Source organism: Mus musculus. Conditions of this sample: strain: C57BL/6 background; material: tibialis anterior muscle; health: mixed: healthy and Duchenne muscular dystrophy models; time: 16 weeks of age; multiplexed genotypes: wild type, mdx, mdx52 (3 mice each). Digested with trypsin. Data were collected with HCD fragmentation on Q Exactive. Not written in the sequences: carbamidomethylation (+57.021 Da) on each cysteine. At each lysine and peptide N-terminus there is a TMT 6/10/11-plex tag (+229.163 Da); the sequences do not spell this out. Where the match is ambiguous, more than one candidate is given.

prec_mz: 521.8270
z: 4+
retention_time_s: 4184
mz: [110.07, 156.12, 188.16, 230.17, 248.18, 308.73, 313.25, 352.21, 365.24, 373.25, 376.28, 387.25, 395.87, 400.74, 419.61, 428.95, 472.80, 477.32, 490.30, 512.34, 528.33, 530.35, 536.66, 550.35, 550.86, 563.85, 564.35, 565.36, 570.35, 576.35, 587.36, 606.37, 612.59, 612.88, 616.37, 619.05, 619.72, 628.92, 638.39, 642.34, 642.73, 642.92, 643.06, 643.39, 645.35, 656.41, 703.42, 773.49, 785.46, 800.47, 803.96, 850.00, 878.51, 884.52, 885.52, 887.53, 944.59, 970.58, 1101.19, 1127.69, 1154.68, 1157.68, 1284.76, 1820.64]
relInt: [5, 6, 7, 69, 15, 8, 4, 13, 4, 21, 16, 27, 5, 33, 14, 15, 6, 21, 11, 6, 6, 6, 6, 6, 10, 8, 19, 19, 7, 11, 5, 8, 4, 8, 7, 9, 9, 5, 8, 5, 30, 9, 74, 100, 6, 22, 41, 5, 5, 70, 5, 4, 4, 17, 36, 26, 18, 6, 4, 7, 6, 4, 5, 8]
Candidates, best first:
  GKEPGKPPETK (prob. 99%)
Modified residues: only the fixed ones
Calculated mass: 2083.2813 Da
Matched intensity: 38%
Cleavages seen: 6 of 10
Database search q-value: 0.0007
Residues the ladder does not order: G1-E3, P4-K6
Annotation:
| m/z | ion |
|---|---|
| 800.47 | y5 |
| 230.17 | cleaved tag |
| 703.42 | y4 |
| 400.74 | y5 2+ |
| 387.25 | b3 2+ |
| 656.41 | y8 2+ |
| 477.32 | y2 |
| 376.28 | y1 |
| 428.95 | b6 3+ |
| 352.21 | y4 2+ |
| 642.92 | b6 2+ |
| 606.37 | y3 |
| 570.35 | b10 3+ |
| 512.34 | PGK internal |
| 536.66 | b9 3+ |
| 773.49 | b3 |